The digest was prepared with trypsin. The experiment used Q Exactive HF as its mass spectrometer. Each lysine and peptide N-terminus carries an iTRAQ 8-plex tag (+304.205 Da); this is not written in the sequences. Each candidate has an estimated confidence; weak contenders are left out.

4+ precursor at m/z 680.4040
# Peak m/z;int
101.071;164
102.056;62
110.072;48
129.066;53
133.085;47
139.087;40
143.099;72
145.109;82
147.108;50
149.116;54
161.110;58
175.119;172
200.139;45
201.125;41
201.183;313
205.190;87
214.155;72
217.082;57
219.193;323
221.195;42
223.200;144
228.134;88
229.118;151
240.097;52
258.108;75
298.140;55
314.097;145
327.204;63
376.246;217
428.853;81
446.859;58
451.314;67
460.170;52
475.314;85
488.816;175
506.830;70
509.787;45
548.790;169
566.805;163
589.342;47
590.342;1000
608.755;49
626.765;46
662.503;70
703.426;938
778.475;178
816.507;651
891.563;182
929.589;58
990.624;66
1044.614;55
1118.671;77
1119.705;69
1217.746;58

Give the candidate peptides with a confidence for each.
AVDLLLDSEQIVQVLGNKR (99%)

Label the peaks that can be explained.
101.07 Q immonium
102.06 E immonium
175.12 y1
200.14 internal VQ-CO
217.08 internal SE
228.13 internal VQ
229.12 internal DL
240.10 internal EQ-H2O
258.11 internal EQ
376.25 b1
475.31 b2
590.34 b3
703.43 b4
778.48 y4
816.51 b5
891.56 y5
929.59 b6
990.62 y6
1044.61 b7
1118.67 y7
1217.75 y8